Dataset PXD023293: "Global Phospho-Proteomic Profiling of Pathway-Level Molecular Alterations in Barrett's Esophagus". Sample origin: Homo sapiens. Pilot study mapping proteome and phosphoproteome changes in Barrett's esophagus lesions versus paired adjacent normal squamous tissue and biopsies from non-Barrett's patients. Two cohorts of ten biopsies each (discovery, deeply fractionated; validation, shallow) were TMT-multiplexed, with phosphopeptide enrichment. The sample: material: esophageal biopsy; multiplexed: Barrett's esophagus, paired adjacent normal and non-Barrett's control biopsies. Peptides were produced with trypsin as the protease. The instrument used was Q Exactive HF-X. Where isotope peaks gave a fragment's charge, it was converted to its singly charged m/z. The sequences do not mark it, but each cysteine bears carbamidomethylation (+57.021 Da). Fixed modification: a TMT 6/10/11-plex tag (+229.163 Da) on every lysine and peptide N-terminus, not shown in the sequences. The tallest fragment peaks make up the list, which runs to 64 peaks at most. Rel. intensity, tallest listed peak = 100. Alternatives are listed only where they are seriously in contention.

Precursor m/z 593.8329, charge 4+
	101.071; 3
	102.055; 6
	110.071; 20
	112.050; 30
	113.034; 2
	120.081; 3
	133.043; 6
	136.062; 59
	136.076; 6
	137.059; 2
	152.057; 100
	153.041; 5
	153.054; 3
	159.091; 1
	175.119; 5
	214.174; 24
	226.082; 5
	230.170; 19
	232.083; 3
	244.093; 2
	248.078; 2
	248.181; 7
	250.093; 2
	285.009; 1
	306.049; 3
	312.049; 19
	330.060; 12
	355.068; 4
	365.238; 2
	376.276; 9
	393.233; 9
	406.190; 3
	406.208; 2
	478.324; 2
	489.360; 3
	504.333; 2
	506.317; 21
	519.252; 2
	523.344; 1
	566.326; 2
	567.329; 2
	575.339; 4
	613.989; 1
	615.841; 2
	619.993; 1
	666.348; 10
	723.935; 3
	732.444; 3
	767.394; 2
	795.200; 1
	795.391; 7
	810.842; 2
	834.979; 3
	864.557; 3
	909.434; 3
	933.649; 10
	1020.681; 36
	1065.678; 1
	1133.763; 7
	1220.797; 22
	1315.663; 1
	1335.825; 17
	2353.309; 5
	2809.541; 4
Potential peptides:
#1 YICENQDSISSKLK (secure, 99%)
PTMs: only the fixed ones | Molecular formula: C95[13C]12H177N22[15N]3O32S | Calculated monoisotopic mass: 2371.3026 Da | Precursor mass error: -0.0 ppm | Backbone bonds with an ion: 12 of 13 | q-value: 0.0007 | Source protein: Albumin (ALB, P02768) | Position in protein: 287-300 | Species: Homo sapiens | Observed mass: 2371.302 Da | Stretches of unproven order: S11-K12
Peak annotations:
- 1020.681: y5
- 1220.797: y7
- 506.317: b2
- 230.170: tag ion
- 1335.825: y8
- 933.649: y4
- 666.348: b3
- 376.276: y1
- 393.233: b1
- 795.391: b4
- 1133.763: y6
- 102.055: E immonium
- 133.043: C(cam) immonium
- 136.076: Y immonium
- 909.434: b5
- 489.360: y2
- 101.071: Q immonium
- 723.935: y9-NH3 2+
- 732.444: y9 2+
- 478.324: a2
- 365.238: a1
- 767.394: a4